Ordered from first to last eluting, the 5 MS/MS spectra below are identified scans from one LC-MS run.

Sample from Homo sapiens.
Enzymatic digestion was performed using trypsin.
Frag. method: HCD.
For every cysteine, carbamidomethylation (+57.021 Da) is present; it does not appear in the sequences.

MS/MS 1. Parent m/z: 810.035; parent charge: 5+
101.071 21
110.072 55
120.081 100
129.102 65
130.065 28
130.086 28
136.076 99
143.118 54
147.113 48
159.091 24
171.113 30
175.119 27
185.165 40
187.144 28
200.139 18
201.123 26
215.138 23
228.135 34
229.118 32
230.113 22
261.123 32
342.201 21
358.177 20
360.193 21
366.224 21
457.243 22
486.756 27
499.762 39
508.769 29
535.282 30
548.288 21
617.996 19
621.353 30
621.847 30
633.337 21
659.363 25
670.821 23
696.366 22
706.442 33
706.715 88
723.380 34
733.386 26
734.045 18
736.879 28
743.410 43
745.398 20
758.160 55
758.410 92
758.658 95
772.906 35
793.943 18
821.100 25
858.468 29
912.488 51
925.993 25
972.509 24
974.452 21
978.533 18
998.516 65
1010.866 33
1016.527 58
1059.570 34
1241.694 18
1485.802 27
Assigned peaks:
mz,ion
101.07,Q immonium
110.07,H immonium
120.08,F immonium
129.10,y1-18
130.09,y1-17
136.08,Y immonium
143.12,internal AV-28
147.11,y1
171.11,internal AV
187.14,a2
200.14,internal IN-28
201.12,internal TV
215.14,b2
228.14,internal IN
229.12,internal LD
261.12,internal PY
342.20,internal IDI
358.18,internal PPY
360.19,internal PYV
366.22,y6^2+
457.24,internal PPYV
499.76,b10-18^2+
508.77,b10^2+
548.29,b11-18^2+
621.35,y11^2+
633.34,internal PAVHEV
659.36,b6
706.72,y19^3+
736.88,b14^2+
743.41,y13^2+
821.10,b23^3+
858.47,b8
925.99,y16^2+
998.52,b10-18
1016.53,b10
1059.57,y19^2+
1241.69,y11
1485.80,y13
Candidates, best first: {"LTGHLHAQGTPPYVINLDPAVHEVPFPANIDIRDTVK with an M+1 precursor": 0.85}
Species: Homo sapiens

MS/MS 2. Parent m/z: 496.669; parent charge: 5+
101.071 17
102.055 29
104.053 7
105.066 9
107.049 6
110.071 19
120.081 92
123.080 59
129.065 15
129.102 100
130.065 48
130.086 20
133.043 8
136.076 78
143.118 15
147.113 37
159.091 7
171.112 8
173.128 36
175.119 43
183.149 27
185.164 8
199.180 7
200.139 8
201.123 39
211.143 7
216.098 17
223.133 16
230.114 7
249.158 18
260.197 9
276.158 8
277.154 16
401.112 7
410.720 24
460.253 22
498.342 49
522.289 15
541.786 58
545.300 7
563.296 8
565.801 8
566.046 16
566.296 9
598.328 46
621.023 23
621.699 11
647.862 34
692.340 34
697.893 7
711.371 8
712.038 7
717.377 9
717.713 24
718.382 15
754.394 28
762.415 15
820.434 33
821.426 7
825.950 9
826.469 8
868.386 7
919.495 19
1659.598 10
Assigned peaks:
mz,ion
101.07,Q immonium
102.06,E immonium
104.05,M immonium
133.04,C(cam) immonium
136.08,Y immonium
173.13,a2
175.12,y1
201.12,b2
410.72,y6^2+
460.25,y7^2+
541.79,y8^2+
563.30,y4
598.33,y9^2+
621.02,y15^3+
647.86,y10^2+
692.34,y5
717.38,y17^3+
717.71,y17^3+ isotope
820.43,y6
821.43,b14-17^2+
919.50,y7
Candidates, best first: {"LSQECPIKEVVLYVKEEMKR with an M+1 precursor": 0.90}
Species: Homo sapiens

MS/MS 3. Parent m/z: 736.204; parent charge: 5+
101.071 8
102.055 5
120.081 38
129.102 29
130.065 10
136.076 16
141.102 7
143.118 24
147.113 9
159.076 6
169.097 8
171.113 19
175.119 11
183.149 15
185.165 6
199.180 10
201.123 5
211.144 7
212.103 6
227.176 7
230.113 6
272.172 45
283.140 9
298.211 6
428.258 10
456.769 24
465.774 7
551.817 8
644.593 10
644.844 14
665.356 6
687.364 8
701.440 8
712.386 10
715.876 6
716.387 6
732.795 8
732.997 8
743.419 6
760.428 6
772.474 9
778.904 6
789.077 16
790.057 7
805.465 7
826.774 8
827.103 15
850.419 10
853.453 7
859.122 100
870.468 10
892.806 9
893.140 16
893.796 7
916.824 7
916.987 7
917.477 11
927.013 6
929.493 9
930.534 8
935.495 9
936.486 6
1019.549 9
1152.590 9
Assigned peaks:
mz,ion
101.07,Q immonium
102.06,E immonium
120.08,F immonium
143.12,a2
159.08,internal TG
171.11,b2
175.12,y1
183.15,internal PI-28
211.14,internal PI
212.10,internal ATG-18
230.11,internal ATG
272.17,y2
428.26,b9-18^2+
456.77,b10-18^2+
465.77,b10^2+
551.82,b12^2+
665.36,y11^2+
687.36,y5-17
701.44,b7
715.88,y12^2+
732.80,precursor-17^5+
733.00,precursor-17^5+ isotope
772.47,b8
789.08,y21^3+
826.77,y22^3+
827.10,y22^3+ isotope
859.12,y23^3+
892.81,y24^3+
893.14,y24^3+ isotope
930.53,b10
935.50,y26^3+
Candidates, best first: {"AVLKFAAATGATPIAGRFTPGTFTNQIQAAFREPR": 0.90}
Species: Homo sapiens

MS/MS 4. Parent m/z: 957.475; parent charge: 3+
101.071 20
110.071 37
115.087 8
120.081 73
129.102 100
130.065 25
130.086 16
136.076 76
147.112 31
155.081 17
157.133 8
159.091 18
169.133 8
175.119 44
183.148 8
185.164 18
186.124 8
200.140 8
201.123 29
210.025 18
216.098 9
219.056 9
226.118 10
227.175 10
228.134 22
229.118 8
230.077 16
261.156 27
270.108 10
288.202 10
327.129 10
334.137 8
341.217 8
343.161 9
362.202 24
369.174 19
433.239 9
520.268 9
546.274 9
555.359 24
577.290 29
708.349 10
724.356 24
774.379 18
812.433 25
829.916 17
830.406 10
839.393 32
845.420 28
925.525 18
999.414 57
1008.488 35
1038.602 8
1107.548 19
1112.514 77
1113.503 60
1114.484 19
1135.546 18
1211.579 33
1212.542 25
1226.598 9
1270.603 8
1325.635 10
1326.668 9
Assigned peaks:
mz,ion
120.08,F immonium
129.10,y1-18
130.09,y1-17
136.08,Y immonium
147.11,y1
200.14,internal NI-28
201.12,a2
216.10,internal TN
227.18,internal IL
228.13,internal NI
229.12,b2
230.08,internal ND
261.16,y2
341.22,internal NIL
343.16,internal VEN
362.20,y3
433.24,y4
520.27,y5
577.29,y6
724.36,y7
829.92,b15^2+
839.39,y8
925.53,b8
999.41,y9
1038.60,b9
1112.51,y10
1211.58,y11
Candidates, best first: {"DLKVENILLNDGGNYVLCDFGSATNK with an M+1 precursor": 0.85}
Species: Homo sapiens

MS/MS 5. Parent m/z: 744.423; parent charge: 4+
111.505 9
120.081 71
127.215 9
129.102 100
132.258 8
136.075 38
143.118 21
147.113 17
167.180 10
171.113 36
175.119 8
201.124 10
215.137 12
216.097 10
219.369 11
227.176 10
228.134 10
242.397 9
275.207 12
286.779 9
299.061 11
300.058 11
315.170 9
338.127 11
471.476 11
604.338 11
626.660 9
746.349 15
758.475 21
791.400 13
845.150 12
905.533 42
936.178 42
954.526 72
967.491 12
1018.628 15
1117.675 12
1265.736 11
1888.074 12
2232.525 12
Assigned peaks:
mz,ion
120.08,F immonium
129.10,y1-18
143.12,a2
147.11,y1
171.11,b2
216.10,internal SQ
227.18,internal IL
228.13,b3
275.21,y2
315.17,b4
758.48,y7
905.53,y8
954.53,y26^3+
1018.63,y9
Candidates, best first: {"LGGSQEDQIKNAIDKLFVLFGAEILKK": 0.90}
Species: Homo sapiens